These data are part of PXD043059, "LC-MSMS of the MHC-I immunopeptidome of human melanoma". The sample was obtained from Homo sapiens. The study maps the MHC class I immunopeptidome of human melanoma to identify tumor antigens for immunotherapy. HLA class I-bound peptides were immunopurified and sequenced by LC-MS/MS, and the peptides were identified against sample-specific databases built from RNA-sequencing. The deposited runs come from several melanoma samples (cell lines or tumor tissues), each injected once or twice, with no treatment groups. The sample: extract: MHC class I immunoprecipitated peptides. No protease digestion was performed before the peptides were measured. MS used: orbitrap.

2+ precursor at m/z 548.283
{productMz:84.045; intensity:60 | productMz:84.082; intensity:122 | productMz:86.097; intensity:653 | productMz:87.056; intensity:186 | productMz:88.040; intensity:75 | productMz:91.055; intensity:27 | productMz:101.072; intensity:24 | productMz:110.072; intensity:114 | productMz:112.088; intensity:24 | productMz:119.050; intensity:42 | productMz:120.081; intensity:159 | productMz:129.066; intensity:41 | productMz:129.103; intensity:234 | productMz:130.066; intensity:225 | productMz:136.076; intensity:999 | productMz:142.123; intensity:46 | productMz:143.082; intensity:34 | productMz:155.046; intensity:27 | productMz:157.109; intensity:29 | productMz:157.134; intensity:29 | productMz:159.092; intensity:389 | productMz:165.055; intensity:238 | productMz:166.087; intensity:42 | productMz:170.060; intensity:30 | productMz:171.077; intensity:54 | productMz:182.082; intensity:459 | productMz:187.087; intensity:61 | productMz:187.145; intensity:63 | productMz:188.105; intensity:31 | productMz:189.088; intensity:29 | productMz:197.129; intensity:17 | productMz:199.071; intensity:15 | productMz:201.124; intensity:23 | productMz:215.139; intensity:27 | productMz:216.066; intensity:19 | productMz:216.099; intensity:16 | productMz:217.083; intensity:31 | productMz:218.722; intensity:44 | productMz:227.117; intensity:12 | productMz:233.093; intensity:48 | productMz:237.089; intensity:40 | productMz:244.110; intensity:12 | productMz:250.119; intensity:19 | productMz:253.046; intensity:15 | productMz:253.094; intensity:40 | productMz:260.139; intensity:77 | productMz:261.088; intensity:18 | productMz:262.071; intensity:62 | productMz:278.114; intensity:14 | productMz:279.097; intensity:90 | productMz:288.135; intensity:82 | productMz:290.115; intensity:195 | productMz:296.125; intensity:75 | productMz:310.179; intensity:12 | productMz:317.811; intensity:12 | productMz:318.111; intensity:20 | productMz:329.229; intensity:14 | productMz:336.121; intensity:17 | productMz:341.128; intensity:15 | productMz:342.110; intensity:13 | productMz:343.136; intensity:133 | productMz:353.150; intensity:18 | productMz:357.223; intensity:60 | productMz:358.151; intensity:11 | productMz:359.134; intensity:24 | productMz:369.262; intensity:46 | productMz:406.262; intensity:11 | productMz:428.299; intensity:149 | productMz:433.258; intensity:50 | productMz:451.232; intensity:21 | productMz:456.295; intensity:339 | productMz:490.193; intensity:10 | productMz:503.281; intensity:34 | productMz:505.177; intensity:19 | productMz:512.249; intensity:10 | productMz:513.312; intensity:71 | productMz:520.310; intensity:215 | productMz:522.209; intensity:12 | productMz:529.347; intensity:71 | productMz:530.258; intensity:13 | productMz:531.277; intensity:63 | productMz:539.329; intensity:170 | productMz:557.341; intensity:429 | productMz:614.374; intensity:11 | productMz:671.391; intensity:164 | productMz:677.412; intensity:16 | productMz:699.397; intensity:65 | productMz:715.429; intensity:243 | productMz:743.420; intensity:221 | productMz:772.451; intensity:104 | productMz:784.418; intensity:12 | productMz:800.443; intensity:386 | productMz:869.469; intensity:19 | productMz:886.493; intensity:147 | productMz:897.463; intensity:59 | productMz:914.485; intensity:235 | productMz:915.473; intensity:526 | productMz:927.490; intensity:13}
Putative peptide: RSLVTWGNY, 0.99
PTMs: none | Theoretical neutral mass: 1094.5509 Da | Explained intensity: 59% | Bonds covered: 6 of 8 | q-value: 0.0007 | Order not fixed by the main ion series: R1-L3
Fragment matches:
- Imm-Y, 136.08
- Imm-L/I, 86.10
- y(1), 182.08
- b(5), 557.34
- Imm-W, 159.09
- b(7), 800.44
- b(4), 456.30
- a(6), 715.43
- b(8), 914.49
- b(6), 743.42
- Imm-N, 87.06
- b(5)-H2O, 539.33
- a(4), 428.30
- a(8), 886.49
- a(7), 772.45
- y(2)-NH3, 279.10
- internal TW, 288.14
- internal TW-CO, 260.14
- y(2), 296.13
- a(5), 529.35
- b(3), 357.22
- b(8)-NH3, 897.46
- Imm-R-NH3, 112.09
- internal SL, 201.12
- y(3), 353.15
- y(3)-NH3, 336.12
- y(2)-H2O, 278.11
- a(3), 329.23
- b(2)-NH3, 227.12
- internal WG, 244.11
- internal WGN, 358.15